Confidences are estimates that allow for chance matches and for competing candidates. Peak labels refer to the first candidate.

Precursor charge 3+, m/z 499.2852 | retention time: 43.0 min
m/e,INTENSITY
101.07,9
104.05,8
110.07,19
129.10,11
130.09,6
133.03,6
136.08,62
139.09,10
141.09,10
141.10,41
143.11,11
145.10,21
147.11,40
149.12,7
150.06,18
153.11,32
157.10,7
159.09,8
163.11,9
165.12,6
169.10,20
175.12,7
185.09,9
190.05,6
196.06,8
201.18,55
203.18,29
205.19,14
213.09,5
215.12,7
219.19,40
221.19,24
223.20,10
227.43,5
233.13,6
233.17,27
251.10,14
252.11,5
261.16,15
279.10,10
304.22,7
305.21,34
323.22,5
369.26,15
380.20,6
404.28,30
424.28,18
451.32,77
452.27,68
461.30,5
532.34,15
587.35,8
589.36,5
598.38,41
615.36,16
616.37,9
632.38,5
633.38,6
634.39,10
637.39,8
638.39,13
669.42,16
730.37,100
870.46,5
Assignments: 730.37 -> b3 | 451.32 -> y1 | 136.08 -> immonium Y | 598.38 -> y2 | 305.21 -> tag ion | 424.28 -> a1 | 669.42 -> y3 | 587.35 -> a2
Proposed peptides:
1. [iTRAQ8plex]-FYDPAFK[iTRAQ8plex] - 0.99
Elemental formula: C59[13C]14H106N14[15N]2O17
Precursor error: +0.4 ppm
Explained intensity: 30%
Cleavages seen: 4 of 6
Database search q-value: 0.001
Protein match: Glutamate carboxypeptidase 2 (FOLH1, A0A452EHA5)
Protein positions: 565-571
Taxon: Capra hircus

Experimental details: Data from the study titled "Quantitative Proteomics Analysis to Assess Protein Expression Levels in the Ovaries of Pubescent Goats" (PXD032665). The sample material stems from Capra hircus. Sample details: strain: Anhui white goat; material: ovary; itraq mix: prepubertal and pubertal ovaries. Cleaved with trypsin. Analysis was carried out on Q Exactive HF.